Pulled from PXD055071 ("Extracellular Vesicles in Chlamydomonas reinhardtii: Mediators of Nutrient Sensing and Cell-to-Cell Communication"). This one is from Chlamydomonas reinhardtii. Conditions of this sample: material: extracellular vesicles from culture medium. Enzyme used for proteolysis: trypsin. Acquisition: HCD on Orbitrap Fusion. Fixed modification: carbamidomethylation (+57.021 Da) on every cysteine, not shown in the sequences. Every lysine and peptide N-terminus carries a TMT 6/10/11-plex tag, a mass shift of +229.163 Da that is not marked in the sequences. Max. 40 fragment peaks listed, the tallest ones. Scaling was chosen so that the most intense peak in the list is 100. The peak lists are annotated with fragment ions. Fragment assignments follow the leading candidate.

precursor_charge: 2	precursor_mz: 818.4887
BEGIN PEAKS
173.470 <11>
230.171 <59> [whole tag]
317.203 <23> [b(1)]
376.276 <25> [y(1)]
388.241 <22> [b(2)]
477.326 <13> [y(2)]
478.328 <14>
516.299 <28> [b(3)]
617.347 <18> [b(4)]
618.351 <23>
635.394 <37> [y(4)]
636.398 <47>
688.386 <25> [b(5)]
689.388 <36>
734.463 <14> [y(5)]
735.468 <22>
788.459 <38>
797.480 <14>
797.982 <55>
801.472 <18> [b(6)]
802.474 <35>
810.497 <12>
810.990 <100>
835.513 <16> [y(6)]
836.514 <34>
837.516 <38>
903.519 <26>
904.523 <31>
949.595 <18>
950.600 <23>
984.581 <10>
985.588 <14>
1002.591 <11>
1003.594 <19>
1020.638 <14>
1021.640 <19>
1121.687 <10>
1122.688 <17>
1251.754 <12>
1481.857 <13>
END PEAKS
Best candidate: SAQTALTVGTTK (confidence 99%)
Modifications: only the fixed ones | Chemical formula: C65[13C]8H128N16[15N]2O23 | Backbone bonds with an ion: 10 of 11 | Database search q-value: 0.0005 | Precursor neutral mass: 1634.963 Da